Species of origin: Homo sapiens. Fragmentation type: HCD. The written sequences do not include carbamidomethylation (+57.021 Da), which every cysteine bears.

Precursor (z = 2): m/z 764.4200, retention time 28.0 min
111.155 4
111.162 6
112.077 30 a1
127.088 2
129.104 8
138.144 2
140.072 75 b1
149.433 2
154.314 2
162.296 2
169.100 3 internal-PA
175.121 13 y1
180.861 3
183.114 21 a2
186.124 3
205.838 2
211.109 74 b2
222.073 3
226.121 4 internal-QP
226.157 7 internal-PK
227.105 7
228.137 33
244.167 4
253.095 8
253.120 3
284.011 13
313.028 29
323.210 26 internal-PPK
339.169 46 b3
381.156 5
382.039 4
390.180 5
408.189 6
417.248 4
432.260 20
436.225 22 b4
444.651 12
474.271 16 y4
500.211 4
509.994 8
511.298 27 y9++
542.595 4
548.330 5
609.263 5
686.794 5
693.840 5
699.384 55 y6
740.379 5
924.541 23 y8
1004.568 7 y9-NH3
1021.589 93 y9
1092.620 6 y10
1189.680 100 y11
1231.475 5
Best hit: (ac)-PAQPAPPKPQPTTR
Estimated probability: 0.90
Modifications: acetylation on the N-terminus
Elemental formula: C68H110N20O20
Share of listed intensity explained: 73%
Protein: Coagulation factor XII (F12, P00748)
Location: 317-330
Taxon: Homo sapiens